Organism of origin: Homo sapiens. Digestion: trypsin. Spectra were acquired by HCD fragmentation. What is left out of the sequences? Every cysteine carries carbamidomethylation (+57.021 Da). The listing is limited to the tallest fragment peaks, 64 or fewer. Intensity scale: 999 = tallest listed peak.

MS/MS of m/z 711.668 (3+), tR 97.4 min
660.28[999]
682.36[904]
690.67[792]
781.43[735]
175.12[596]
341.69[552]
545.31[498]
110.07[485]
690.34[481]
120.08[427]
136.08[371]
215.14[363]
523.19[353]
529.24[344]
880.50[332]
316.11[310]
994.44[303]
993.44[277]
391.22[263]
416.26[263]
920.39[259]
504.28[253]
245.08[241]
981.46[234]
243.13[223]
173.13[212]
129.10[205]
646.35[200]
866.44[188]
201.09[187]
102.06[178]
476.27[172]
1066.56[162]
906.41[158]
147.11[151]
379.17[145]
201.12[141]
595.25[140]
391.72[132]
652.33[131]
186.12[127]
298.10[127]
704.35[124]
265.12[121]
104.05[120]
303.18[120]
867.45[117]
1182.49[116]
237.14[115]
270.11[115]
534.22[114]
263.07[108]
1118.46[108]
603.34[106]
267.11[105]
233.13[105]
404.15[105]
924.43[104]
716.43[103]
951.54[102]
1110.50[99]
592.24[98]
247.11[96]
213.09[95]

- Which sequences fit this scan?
  DRQEMPYM[Oxidation]DAVVHEIQR
Reliability: 99%

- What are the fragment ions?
    102.06 E immonium
  104.05 M immonium
  110.07 H immonium
  136.08 Y immonium
  175.12 y1
  215.14 EI-CO internal
  237.14 VH internal
  243.13 EI internal
  263.07 M[Oxidation]D internal
  265.12 b4++
  267.11 HE internal
  303.18 y2
  341.69 y5++
  379.17 b6++
  391.22 y6++
  416.26 y3
  476.27 y8++
  523.19 PYM[Oxidation]D internal
  529.24 b4
  534.22 b8++
  545.31 y4
  660.28 b5
  682.36 y5
  690.34 precursor-CH4SO+++
  690.67 precursor-CH4SO+++ M+1
  781.43 y6
  880.50 y7
  920.39 b7
  951.54 y8
  1066.56 y9
  1118.46 b9-CH4SO

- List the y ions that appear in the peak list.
  y1, y2, y3, y4, y5, y6, y7, y8 and y9.

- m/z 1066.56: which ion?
  m/z 1066.56 is due to y9, that is, the last 9 residues (DAVVHEIQR), charge 1+.